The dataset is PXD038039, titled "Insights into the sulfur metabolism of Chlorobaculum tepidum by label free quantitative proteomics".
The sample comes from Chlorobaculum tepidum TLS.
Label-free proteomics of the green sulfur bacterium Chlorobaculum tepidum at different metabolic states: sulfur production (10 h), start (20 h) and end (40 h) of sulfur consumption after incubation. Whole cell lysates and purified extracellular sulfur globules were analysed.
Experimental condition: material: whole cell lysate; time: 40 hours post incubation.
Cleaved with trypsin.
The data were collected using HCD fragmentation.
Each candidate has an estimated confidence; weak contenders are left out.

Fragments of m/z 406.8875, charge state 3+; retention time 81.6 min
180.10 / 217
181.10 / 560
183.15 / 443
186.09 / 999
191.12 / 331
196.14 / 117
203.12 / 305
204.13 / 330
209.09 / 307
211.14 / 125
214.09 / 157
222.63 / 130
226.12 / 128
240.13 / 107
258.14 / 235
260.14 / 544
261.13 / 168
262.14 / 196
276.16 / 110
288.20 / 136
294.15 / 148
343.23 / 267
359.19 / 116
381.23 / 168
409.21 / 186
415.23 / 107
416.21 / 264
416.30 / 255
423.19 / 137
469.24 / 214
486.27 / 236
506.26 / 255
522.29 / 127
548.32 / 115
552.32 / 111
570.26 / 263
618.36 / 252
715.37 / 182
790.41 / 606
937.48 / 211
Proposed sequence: PIAFGDSDKLR - 99%
Elemental formula: C54H87N15O17; Explained intensity: 25%; Cleavages seen: 7 of 10; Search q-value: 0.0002; Source protein: Serine protease (CT1447, Q8KCH4); Location: 187-197; Precursor neutral mass: 1217.641 Da
Peak labels: y2 +LR 288.20, y3 +K 416.30, y5 +SD 618.36, y7 +GD 790.41, y8 +F 937.48, y8^2 469.24, b2 +PI 211.14, b5 +AFG 486.27, a2 183.15